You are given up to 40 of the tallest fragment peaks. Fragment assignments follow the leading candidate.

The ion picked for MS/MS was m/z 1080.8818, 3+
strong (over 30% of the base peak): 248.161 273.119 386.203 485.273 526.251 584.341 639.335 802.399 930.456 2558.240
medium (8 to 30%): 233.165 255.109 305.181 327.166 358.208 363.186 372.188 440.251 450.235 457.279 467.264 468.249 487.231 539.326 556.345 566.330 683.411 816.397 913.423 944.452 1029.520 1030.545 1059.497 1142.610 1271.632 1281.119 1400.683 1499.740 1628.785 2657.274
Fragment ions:
248.161 y2
255.109 b3-H2O
273.119 b3
358.208 a4
363.186 y3
386.203 b4
457.279 a5
467.264 b5-H2O
468.249 b5-NH3
485.273 b5
487.231 PFNQ internal
526.251 y4
556.345 a6
566.330 b6-H2O
584.341 b6
639.335 y5
683.411 b7
802.399 y6
913.423 y7-NH3
930.456 y7
1029.520 y8
1142.610 y9
1400.683 y11
2558.240 y21
First choice: GSQLVVVPFNQGSK[Carbamidomethyl]QDVEELVQYIYDTK
Confidence: uncertain
Also possible: GSQLVVVPFNQGSKQD[Carbamidomethyl]VEELVQYIYDTK (outside chance)
The fragments leave the site open.
Precursor neutral mass: 3239.624 Da

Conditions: The biological material was derived from Verticillium dahliae JR2. Sample details: strain: JR2; material: mycelium; medium: potato dextrose medium; time: 5 days growth; extract: GFP-Trap pull-down eluate. The sample was digested using trypsin. Note that the instrument was Q Exactive HF. Fragment m/z values are singly charged equivalents where a charge could be assigned, and as recorded otherwise.